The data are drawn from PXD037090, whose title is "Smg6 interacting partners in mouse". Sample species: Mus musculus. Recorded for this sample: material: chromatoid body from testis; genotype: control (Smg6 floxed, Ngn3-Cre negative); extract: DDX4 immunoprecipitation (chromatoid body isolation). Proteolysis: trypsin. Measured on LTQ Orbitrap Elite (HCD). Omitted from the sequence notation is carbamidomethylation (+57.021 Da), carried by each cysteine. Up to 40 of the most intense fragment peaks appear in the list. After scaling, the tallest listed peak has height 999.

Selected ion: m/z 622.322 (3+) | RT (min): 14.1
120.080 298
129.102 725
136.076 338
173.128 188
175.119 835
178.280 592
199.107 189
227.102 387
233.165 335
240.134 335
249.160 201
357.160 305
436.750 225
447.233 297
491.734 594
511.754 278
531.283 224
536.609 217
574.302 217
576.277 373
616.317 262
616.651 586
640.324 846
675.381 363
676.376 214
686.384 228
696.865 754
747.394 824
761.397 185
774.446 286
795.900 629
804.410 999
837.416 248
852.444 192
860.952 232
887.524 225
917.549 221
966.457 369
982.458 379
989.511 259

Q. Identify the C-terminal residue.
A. R (arginine).

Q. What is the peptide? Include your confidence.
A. GSLNTLKEEGNLYRDR
P(correct): 99%

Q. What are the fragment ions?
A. 804.41: y13^2 | 640.32: y10^2 | 175.12: y1 | 747.39: y12^2 | 696.87: y11^2 | 795.90: y13-17^2 | 616.65: p-17^3 | 576.28: y9^2 | 136.08: imm. Y | 240.13: b3-18 | 447.23: y7^2 | 511.75: y8^2 | 616.32: p-18^3 | 837.42: b15-17^2 | 860.95: y14^2 | 574.30: y14^3 | 536.61: y13^3 | 852.44: y14-17^2